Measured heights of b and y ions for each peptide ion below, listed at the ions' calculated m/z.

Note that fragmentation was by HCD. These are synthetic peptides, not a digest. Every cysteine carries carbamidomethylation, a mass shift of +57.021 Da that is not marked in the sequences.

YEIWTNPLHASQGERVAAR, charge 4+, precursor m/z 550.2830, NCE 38
175.119 | 17 <y1>,
246.156 | 2 <y2>,
286.685 | 3 <y5++>,
293.113 | 50 <b2>,
317.193 | 3 <y3>,
394.543 | 20 <y11+++>,
406.197 | 4 <b3>,
416.262 | 5 <y4>,
432.237 | 3 <y12+++>,
443.746 | 1 <y8++>,
464.588 | 16 <y13+++>,
487.262 | 11 <y9++>,
502.603 | 5 <y14+++>,
522.781 | 44 <y10++>,
536.285 | 3 <y15+++>,
572.363 | 3 <y5>,
591.310 | 68 <y11++>,
598.312 | 3 <y16+++>,
647.852 | 16 <y12++>,
696.379 | 100 <y13++>,
753.400 | 32 <y14++>,
758.427 | 1 <y7>,
803.924 | 43 <y15++>,
896.964 | 8 <y16++>,
973.517 | 2 <y9>,
1044.554 | 4 <y10>,
1181.613 | 2 <y11>

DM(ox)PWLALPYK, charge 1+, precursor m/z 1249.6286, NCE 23
407.229 | 10 <y3>,
520.313 | 17 <y4>,
591.350 | 13 <y5>,
659.286 | 7 <b5>,
704.434 | 6 <y6>,
730.323 | 22 <b6>,
843.407 | 100 <b7>,
940.460 | 5 <b8>,
987.566 | 9 <y8>,
1103.523 | 9 <b9>,
1134.602 | 36 <y9>

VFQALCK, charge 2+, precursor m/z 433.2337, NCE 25
147.113 | 9 <y1>,
247.144 | 32 <b2>,
307.143 | 22 <y2>,
310.165 | 4 <y5++>,
375.203 | 5 <b3>,
383.699 | 19 <y6++>,
420.228 | 14 <y3>,
446.240 | 2 <b4>,
491.265 | 49 <y4>,
559.324 | 1 <b5>,
619.323 | 100 <y5>,
719.354 | 1 <b6>,
766.392 | 52 <y6>

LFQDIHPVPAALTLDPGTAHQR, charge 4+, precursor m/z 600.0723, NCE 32
175.119 | 6 <y1>,
220.622 | 1 <y3++>,
256.137 | 2 <y7+++>,
261.160 | 16 <b2>,
303.178 | 6 <y2>,
306.664 | 2 <y5++>,
335.175 | 4 <y6++>,
377.698 | 2 <b6++>,
383.701 | 99 <y7++>,
389.218 | 2 <b3>,
426.224 | 2 <b7++>,
440.236 | 8 <y3>,
441.215 | 10 <y8++>,
475.758 | 3 <b8++>,
483.260 | 6 <y14+++>,
497.757 | 4 <y9++>,
504.245 | 4 <b4>,
511.274 | 7 <y4>,
524.285 | 1 <b9++>,
548.281 | 8 <y10++>,
559.803 | 4 <b10++>,
594.320 | 3 <y17+++>,
595.322 | 8 <b11++>,
604.823 | 3 <y11++>,
612.321 | 7 <y5>,
617.329 | 2 <b5>,
640.341 | 4 <y12++>,
651.864 | 2 <b12++>,
669.343 | 16 <y6>,
670.357 | 6 <y19+++>,
675.860 | 3 <y13++>,
702.388 | 3 <b13++>,
713.043 | 1 <y20+++>,
724.386 | 12 <y14++>,
754.388 | 8 <b6>,
766.395 | 100 <y7>,
822.447 | 2 <y16++>,
851.441 | 2 <b7>,
881.422 | 23 <y8>,
950.509 | 7 <b8>,
994.506 | 7 <y9>,
1095.554 | 7 <y10>,
1118.599 | 2 <b10>,
1189.636 | 10 <b11>